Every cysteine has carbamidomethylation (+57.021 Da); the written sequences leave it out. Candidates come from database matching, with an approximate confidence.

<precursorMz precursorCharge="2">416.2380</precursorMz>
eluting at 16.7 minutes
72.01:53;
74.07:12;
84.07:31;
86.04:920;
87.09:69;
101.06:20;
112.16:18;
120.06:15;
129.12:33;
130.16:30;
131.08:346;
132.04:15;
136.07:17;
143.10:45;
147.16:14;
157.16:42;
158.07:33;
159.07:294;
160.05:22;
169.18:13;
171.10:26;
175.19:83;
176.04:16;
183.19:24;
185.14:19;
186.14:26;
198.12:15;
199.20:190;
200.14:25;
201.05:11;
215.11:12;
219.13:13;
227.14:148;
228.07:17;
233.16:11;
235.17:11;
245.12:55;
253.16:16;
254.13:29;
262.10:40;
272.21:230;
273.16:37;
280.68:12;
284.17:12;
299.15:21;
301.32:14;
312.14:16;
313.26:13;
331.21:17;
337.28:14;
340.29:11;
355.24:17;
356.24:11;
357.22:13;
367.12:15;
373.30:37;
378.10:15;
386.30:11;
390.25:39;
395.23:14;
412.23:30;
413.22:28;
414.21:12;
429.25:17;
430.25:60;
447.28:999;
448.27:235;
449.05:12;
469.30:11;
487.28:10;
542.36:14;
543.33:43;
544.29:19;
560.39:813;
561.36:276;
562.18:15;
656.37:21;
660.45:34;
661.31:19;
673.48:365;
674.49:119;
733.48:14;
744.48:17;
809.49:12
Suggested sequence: SALLGQSR
How sure: 99%
Modifications: none
Precursor mass error: +0.5 ppm
Bond coverage: 6 of 7
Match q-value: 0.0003
Stretches of unproven order: S1-A2
Matched peaks: 86.04 is L/I immonium; 131.08 is a2+; 157.16 is y1-H2O+; 159.07 is b2+; 175.19 is y1+; 245.12 is y2-NH3+; 254.13 is b3-H2O+; 262.10 is y2+; 272.21 is b3+; 390.25 is y3+; 430.25 is y4-NH3+; 447.28 is y4+; 448.27 is y4+ isotope; 543.33 is y5-NH3+; 544.29 is y5-NH3+ isotope; 560.39 is y5+; 561.36 is y5+ isotope; 656.37 is y6-NH3+; 673.48 is y6+; 674.49 is y6+ isotope

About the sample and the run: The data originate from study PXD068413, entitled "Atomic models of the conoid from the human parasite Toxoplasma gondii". Sample: Toxoplasma gondii. Protein digestion was performed with trypsin. Instrument: Orbitrap Eclipse. Fragment masses are of low resolution, good to about 0.5 m/z.